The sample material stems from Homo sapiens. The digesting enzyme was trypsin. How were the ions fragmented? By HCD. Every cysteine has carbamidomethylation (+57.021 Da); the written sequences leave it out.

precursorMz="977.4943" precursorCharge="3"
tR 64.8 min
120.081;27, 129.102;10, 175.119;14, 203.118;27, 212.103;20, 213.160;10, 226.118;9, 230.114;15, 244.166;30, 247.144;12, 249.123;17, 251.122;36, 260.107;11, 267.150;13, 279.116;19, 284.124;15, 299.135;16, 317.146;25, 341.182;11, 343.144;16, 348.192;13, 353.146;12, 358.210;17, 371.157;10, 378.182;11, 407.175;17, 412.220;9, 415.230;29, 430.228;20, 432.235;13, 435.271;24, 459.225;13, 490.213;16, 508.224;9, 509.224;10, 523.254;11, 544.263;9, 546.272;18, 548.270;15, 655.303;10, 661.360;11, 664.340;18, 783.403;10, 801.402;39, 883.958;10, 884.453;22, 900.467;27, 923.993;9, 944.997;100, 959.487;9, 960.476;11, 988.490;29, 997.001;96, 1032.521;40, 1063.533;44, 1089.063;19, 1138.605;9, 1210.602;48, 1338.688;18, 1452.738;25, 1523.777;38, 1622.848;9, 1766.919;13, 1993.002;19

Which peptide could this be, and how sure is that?
FMQTFVLAPEGSVANKFYVHNDIFR - 0.99

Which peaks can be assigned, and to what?
- 120.08: imm F
- 175.12: y1
- 212.10: QT-H2O internal
- 213.16: VL internal
- 230.11: QT internal
- 247.14: FV internal
- 249.12: TF internal
- 251.12: a2
- 260.11: MQ internal
- 279.12: b2
- 284.12: PEG internal
- 348.19: TFV internal
- 371.16: PEGS internal
- 407.18: b3
- 435.27: y3
- 490.21: b4-H2O
- 508.22: b4
- 664.34: y5
- 801.40: y6
- 883.96: y15(2+)
- 884.45: y15(2+) M+1
- 900.47: y7
- 988.49: y17-NH3(2+)
- 997.00: y17(2+)
- 1032.52: y18(2+)
- 1063.53: y8
- 1089.06: y19(2+)
- 1138.61: y20(2+)
- 1210.60: y9
- 1338.69: y10
- 1452.74: y11
- 1523.78: y12
- 1622.85: y13
- 1993.00: y17